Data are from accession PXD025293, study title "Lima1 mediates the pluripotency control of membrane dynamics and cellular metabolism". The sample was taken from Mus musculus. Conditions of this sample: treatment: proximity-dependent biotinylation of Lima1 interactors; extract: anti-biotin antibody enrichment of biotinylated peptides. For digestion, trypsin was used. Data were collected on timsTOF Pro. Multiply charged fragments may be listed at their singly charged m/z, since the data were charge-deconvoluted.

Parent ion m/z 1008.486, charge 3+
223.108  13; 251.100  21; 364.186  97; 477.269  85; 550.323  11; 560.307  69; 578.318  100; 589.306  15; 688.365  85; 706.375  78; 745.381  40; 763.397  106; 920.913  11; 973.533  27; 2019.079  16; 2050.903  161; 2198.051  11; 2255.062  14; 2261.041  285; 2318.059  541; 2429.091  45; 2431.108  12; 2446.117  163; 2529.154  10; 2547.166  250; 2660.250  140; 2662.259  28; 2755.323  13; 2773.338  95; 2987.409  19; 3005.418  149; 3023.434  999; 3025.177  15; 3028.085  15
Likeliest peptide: SYILTQGPLPNTC(cam)C(cam)HFWLM(ox)VWQQK
Posterior probability: 90%
Modifications: carbamidomethylation on C13, carbamidomethylation on C14 and oxidation on M19 | Monoisotopic mass: 3022.4292 Da | Explained intensity: 90% | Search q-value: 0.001 | Order not shown by the fragments: S1-Y2, P8-L9, P10-V20, W21-K24
Peak assignments: 223.108 [a2] | 251.100 [b2] | 364.186 [b3] | 477.269 [b4] | 550.323 [a5] | 560.307 [b5-H2O] | 578.318 [b5] | 589.306 [y4] | 706.375 [b6] | 745.381 [b7-H2O] | 763.397 [b7] | 973.533 [b9] | 2050.903 [y15] | 2261.041 [y17] | 2318.059 [y18] | 2429.091 [y19-NH3] | 2446.117 [y19] | 2529.154 [y20-H2O] | 2547.166 [y20] | 2660.250 [y21] | 2755.323 [y22-H2O] | 2773.338 [y22] | 3023.434 [precursor]